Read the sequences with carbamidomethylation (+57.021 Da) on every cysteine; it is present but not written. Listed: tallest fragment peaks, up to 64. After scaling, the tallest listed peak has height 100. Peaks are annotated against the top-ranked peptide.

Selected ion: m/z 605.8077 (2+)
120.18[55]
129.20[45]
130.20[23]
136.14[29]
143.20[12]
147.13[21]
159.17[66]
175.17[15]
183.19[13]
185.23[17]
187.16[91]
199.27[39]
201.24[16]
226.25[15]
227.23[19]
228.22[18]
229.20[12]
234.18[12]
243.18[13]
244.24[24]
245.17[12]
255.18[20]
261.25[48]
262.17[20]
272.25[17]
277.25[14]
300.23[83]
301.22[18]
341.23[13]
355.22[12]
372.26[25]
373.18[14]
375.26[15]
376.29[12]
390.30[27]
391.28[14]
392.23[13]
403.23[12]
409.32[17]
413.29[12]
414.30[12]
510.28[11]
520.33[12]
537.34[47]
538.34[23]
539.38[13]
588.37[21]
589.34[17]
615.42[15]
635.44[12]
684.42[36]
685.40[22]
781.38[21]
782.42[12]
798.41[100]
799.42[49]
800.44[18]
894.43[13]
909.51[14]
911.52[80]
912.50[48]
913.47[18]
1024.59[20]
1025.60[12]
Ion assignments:
m/z 120.18: Imm-F
m/z 129.20: y1-H2O
m/z 147.13: y1
m/z 159.17: a2
m/z 187.16: b2
m/z 243.18: y2-H2O
m/z 244.24: y2-NH3
m/z 261.25: y2
m/z 272.25: a3
m/z 300.23: b3
m/z 372.26: y3-H2O
m/z 390.30: y3
m/z 413.29: b4
m/z 510.28: b5-NH3
m/z 520.33: y4-NH3
m/z 537.34: y4
m/z 684.42: y5
m/z 781.38: y6-NH3
m/z 782.42: y6-NH3+i
m/z 798.41: y6
m/z 799.42: y6+i
m/z 911.52: y7
m/z 912.50: y7+i
m/z 1024.59: y8
m/z 1025.60: y8+i
Proposed sequence: DALLNFFENK 99%
Calculated monoisotopic mass: 1209.6030 Da
Error: -1.8 ppm
Matched intensity: 60%
Observed mass: 1209.601 Da

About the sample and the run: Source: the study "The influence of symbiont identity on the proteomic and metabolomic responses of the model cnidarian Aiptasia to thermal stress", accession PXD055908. Species of origin: Exaiptasia diaphana. Conditions of this sample: material: host tissue fraction (symbionts removed). Protease used: trypsin. Spectra were acquired by HCD fragmentation; the instrument was Orbitrap Fusion Lumos. Fragment masses are of low resolution, good to about 0.5 m/z.